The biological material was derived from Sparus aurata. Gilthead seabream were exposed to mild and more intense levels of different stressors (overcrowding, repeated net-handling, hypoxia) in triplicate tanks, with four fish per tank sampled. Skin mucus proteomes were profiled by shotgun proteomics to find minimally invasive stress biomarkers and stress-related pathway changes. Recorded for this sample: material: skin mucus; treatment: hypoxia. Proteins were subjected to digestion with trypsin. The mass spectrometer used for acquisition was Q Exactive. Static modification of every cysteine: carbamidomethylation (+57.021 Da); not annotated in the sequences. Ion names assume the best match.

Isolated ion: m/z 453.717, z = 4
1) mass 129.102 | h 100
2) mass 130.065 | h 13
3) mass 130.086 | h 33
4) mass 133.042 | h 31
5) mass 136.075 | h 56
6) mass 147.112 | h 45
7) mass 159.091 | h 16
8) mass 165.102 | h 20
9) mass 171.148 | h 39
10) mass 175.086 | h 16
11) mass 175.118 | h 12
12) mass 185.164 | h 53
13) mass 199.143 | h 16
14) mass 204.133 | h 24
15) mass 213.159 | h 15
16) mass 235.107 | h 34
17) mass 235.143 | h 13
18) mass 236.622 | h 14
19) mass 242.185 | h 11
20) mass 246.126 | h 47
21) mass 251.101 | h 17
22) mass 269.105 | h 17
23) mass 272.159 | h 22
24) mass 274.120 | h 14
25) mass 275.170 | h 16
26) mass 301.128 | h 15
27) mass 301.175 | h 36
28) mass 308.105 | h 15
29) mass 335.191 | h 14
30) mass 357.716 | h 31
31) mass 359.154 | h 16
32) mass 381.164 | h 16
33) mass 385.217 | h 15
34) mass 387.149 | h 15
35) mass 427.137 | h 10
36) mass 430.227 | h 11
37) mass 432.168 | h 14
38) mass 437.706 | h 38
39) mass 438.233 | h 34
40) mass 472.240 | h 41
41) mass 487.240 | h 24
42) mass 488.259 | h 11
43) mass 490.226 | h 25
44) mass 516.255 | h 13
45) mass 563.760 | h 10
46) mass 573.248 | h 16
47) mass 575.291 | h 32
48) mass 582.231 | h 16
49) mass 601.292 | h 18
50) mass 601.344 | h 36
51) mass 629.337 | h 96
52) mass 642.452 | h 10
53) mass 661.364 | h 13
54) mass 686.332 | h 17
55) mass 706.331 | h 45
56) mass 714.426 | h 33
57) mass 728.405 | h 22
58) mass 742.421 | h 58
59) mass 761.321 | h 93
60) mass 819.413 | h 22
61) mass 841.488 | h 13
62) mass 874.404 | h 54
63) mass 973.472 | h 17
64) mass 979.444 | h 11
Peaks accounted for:
y1	147.11
y2	204.13
y3	275.17
y4	438.23
y5	575.29
y6	706.33
y7	819.41
y8	979.44
y8++	490.23
y9++	563.76
b2	242.19
b4	472.24
b4++	236.62
b6	686.33
y1-H2O	129.10
y1-NH3	130.09
internal-KDD	359.15
internal-MHY	432.17
imm(C(cam))	133.04
imm(Y)	136.08
Interpretation: LKDDVDFCIMHYAGK
ID confidence: very strong
Alternatives: -
Modifications: only the fixed ones | Calculated mass: 1810.8382 Da | Explained intensity: 35% | Protein: Myosin-9 (MYH9, A0A671YDP7) | Location: 580-594 | Taxon: Sparus aurata
Probable co-eluting peptide: LDRPFLVVICEHSTK, charge 4, m/z 454.25; its peaks: y3 335.19, b3 385.22, y5 601.29, b5 629.34, b6 742.42, y6 761.32, b7 841.49, y7 874.40, y8 973.47